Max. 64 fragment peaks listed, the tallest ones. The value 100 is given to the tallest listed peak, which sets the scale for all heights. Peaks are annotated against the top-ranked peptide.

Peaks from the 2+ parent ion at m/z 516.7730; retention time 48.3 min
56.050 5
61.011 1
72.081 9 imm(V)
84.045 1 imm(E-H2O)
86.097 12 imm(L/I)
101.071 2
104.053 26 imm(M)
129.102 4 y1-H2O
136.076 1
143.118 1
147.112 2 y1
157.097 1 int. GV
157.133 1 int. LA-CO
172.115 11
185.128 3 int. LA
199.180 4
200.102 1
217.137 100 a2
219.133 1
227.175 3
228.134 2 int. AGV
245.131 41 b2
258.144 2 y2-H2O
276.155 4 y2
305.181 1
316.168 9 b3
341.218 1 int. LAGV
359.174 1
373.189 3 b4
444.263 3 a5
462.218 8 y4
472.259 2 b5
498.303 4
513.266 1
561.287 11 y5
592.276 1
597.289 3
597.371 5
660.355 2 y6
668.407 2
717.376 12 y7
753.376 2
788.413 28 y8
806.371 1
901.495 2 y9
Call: MLAGVVGEEK - firm, 99%
Modifications: none
Formula: C44H77N11O15S
Monoisotopic mass: 1031.5321 Da
Error: -0.7 ppm
Share of listed intensity explained: 85%
Bond coverage: 8 of 9
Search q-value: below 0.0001
From protein: Aminopeptidase 2 (CNAG_04009, J9VLP9)
Location: 549-558
Observed mass: 1031.531 Da
Order taken from the database: G7-E8

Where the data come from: The specimen is from Cryptococcus neoformans VNI. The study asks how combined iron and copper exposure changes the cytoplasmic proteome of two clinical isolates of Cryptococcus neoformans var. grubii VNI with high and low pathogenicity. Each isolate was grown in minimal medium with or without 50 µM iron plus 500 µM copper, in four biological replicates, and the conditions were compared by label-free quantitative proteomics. Sample conditions: strain: clinical isolate 2807 (VNI); material: cytoplasmic protein extract of yeast cells; medium: minimal medium. The digesting enzyme was trypsin. The instrument used was Q Exactive HF.